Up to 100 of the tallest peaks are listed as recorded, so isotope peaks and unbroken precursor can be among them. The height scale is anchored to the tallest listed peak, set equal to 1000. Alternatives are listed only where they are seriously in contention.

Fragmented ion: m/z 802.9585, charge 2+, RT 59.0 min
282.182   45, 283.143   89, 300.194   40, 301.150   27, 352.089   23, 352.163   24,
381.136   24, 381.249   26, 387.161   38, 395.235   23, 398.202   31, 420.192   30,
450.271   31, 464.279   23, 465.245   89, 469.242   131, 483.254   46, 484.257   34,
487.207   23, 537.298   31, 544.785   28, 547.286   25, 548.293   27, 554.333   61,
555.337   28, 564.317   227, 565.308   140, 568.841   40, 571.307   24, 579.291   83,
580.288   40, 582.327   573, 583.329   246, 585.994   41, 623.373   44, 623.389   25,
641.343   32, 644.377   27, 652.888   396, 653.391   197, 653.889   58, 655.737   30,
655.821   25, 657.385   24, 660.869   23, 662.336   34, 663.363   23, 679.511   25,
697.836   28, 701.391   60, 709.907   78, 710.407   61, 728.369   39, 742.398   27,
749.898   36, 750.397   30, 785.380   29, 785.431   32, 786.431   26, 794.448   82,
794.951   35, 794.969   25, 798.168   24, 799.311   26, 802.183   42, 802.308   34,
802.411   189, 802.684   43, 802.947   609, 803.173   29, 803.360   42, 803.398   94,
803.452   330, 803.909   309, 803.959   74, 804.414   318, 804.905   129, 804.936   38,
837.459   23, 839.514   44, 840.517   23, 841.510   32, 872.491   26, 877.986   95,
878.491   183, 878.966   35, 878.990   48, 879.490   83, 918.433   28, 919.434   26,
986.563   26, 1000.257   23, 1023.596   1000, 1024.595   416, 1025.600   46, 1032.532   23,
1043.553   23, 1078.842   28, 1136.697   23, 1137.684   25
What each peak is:
| m/z | ion |
|---|---|
| 282.182 | int. PAL |
| 283.143 | b(3)-H2O |
| 301.150 | b(3) |
| 381.249 | int. PGLL |
| 398.202 | b(4) |
| 469.242 | b(5) |
| 554.333 | a(6) |
| 555.337 | a(6) 13C |
| 564.317 | b(6)-H2O |
| 565.308 | b(6)-NH3 |
| 568.841 | y(11) 2+ |
| 582.327 | b(6) |
| 583.329 | b(6) 13C |
| 644.377 | y(13)-NH3 2+ |
| 652.888 | y(13) 2+ |
| 653.391 | y(13) 2+ 13C |
| 653.889 | y(13) 2+ 13C2 |
| 701.391 | y(14)-NH3 2+ |
| 709.907 | y(14) 2+ |
| 710.407 | y(14) 2+ 13C |
| 794.448 | p-NH3 2+ |
| 794.951 | p-NH3 2+ 13C |
| 839.514 | y(8) |
| 840.517 | y(8) 13C |
| 1023.596 | y(10) |
| 1024.595 | y(10) 13C |
| 1025.600 | y(10) 13C2 |
| 1136.697 | y(11) |
Putative peptide: VSNPALPSPGLLGLNR
Est. probability: 0.90
PTMs: none
Molecular formula: C71H121N21O21
Calculated monoisotopic mass: 1603.9046 Da
Error: -1.3 ppm
Precursor neutral mass: 1603.902 Da
Stretches of unproven order: V1-S2, P7-S8, P9-R16

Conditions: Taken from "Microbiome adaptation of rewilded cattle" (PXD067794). Organism(s): Bos taurus. Sample details: material: feces; setting: rewilded free-ranging herd, forest and coastal foraging; extract: microbial cell protein, in-gel tryptic digest. The protease used was trypsin. Measured on timsTOF Pro.